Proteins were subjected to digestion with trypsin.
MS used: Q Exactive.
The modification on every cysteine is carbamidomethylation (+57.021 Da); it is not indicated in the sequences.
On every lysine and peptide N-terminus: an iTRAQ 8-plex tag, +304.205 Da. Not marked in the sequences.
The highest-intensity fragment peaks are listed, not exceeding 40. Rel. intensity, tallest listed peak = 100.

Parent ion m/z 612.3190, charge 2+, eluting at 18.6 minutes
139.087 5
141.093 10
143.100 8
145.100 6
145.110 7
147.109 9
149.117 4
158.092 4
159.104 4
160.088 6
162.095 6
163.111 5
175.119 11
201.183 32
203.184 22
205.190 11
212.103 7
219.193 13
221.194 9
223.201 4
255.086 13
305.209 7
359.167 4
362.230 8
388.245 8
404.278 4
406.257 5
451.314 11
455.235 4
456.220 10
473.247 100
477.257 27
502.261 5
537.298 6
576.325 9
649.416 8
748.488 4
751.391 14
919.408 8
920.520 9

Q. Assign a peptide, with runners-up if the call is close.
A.
- TMVDPNSR [0.95]

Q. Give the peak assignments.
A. 158.092 is y(1)-NH3, 175.119 is y(1), 305.209 is cleaved tag, 359.167 is y(3)-NH3, 406.257 is b(1), 455.235 is y(4)-H2O, 456.220 is y(4)-NH3, 473.247 is y(4), 537.298 is b(2), 751.391 is b(4)